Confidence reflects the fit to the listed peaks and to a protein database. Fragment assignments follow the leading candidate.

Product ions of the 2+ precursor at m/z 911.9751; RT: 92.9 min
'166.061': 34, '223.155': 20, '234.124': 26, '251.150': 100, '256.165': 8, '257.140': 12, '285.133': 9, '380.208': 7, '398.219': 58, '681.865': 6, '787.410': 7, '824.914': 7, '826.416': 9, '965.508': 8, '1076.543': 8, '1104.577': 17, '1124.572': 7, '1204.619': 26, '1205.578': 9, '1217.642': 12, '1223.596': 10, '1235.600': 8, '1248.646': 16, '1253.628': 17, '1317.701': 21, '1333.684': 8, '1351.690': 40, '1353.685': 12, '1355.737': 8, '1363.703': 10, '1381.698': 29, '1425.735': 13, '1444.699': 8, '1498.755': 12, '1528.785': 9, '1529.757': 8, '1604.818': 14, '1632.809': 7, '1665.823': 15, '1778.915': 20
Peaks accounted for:
y13	1425.735
b2	251.150
b3	398.219
b3-18	380.208
a2	223.155
Possible identities:
1. IHFPLVTYAPVISAEK with a calcium ion in place of two protons (+37.947 Da) (unlocalised) (40%)
2. other (60%)
Precursor neutral mass: 1821.936 Da

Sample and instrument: The sample: organism: Cuerna striata; material: spermatostyles (pooled from several males); extract: SDS-PAGE gel slice, in-gel tryptic digest; fraction: gel slice 2. The peptides come from proteins digested with trypsin. These spectra were measured on Orbitrap Fusion Lumos.